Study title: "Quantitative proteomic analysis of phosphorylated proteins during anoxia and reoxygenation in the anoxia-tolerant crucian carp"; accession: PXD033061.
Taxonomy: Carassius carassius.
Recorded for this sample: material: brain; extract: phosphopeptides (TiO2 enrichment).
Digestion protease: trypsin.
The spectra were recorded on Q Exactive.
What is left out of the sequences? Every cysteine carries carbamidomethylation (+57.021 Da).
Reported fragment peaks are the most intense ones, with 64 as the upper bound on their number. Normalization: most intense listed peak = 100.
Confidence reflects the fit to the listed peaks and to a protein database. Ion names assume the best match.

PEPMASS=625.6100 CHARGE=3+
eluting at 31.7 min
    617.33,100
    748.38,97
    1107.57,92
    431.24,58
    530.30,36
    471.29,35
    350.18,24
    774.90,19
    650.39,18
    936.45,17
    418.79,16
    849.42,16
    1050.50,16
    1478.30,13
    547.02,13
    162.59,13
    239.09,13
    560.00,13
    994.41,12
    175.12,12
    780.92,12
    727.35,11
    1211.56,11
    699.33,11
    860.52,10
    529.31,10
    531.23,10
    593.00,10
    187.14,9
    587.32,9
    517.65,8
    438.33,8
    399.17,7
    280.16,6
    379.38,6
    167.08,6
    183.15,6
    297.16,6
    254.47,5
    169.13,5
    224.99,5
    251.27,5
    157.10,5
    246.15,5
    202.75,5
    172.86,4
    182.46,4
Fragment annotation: [(175.12, "y1"), (246.15, "y2"), (431.24, "y4"), (530.30, "y5"), (617.33, "y6"), (748.38, "y7"), (849.42, "y8"), (936.45, "y9"), (1050.50, "y10"), (167.08, "b3++"), (531.23, "b5-H3PO4"), (727.35, "b7-H3PO4"), (157.10, "int(VG)")]
Ranked matches:
  M[Oxidation]KGDT[Phospho]PVNSTMSVGQAR 99%
Formula: C71H124N23O30PS2; Calculated monoisotopic mass: 1873.8063 Da; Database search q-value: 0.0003; Observed mass: 1873.808 Da